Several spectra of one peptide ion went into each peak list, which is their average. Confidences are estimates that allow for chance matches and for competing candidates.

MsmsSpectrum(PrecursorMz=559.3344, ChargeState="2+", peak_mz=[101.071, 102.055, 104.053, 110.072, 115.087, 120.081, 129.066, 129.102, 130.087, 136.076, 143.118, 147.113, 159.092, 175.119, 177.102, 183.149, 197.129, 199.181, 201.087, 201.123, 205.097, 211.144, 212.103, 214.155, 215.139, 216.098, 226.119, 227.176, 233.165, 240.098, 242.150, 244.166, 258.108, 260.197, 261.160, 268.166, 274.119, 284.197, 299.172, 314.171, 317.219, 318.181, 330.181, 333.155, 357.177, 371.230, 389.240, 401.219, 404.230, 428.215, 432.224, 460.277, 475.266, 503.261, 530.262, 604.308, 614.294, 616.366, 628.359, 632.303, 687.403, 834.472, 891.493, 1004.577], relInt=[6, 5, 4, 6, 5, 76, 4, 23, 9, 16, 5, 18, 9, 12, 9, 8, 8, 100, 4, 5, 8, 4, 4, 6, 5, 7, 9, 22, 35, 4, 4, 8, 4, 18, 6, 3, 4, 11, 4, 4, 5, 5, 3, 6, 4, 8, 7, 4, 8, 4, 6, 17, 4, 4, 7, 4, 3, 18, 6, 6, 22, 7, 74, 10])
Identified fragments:
147.113: y1
260.197: y2
389.240: y3
460.277: y4
616.366: y6
687.403: y7
834.472: y8
891.493: y9
1004.577: y10
227.176: b2
284.197: b3
129.102: y1-H2O
130.087: y1-NH3
371.230: y3-H2O
199.181: a2
101.071: internal-AG-CO
129.066: internal-AG
177.102: internal-GF-CO
201.087: internal-AE
205.097: internal-GF
299.172: internal-AGVA
314.171: internal-AEL
318.181: internal-IGF
333.155: internal-GFAG
357.177: internal-GVAE
102.055: imm E
120.081: imm F
Leading candidate: IIGFAGVAELK (prob. 99%)
Formula: C53H88N12O14; Calculated monoisotopic mass: 1116.6543 Da; Bonds covered: 9 of 10; Order taken from the database: G6-V7

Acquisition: This one is from Escherichia coli. Fragmentation was done with HCD.